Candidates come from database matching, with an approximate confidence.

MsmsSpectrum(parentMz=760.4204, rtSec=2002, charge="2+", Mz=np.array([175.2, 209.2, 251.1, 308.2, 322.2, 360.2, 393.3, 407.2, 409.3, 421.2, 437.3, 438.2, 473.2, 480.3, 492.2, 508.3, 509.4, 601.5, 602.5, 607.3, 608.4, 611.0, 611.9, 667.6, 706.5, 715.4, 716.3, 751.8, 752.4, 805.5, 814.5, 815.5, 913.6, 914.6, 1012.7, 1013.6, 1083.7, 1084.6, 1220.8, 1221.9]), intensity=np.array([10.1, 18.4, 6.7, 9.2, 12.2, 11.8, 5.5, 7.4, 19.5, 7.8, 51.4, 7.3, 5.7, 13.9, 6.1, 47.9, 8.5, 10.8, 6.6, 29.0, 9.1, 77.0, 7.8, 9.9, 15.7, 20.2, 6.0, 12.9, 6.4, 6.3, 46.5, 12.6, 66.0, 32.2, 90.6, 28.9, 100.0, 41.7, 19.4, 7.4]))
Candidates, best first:
1) DALHAVVVNQLANR: 99%
Modified residues: none
Explained intensity: 90%
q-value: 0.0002
Source protein: Large ribosomal subunit protein uL4 (rplD, B8I7Y0)
Residues: 31-44
Organism: Ruminiclostridium cellulolyticum
Observed mass: 1518.826 Da
Labelled peaks: 1083.7 -> y10; 1012.7 -> y9; 611.0 -> y11^2; 913.6 -> y8; 437.3 -> b4; 508.3 -> b5; 814.5 -> y7; 1084.6 -> y10 isotope; 914.6 -> y8 isotope; 607.3 -> b6; 1013.6 -> y9 isotope; 715.4 -> y6; 409.3 -> a4; 1220.8 -> y11; 706.5 -> b7; 480.3 -> a5; 751.8 -> precursor-H2O^2; 815.5 -> y7 isotope; 360.2 -> y3; 601.5 -> y5; 175.2 -> y1; 667.6 -> y12^2; 608.4 -> b6 isotope; 509.4 -> b5 isotope; 1221.9 -> y11 isotope; 438.2 -> b4 isotope; 805.5 -> b8; 716.3 -> y6 isotope; 473.2 -> y4

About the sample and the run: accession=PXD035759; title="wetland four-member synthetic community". Sample details: organism: Ruminiclostridium cellulolyticum + Desulfovibrio vulgaris + Methanospirillum hungatei + Methanosaeta concilii; strain: H10 + Hildenborough + JF-1 + GP6; material: cells (quad-culture cell pellet); medium: modified VM medium with 10 g/L cellulose. Digestion was done with trypsin. Spectra were acquired by HCD fragmentation; the instrument was LTQ Orbitrap Elite. Low-resolution MS/MS; allow 0.5 m/z on fragment masses.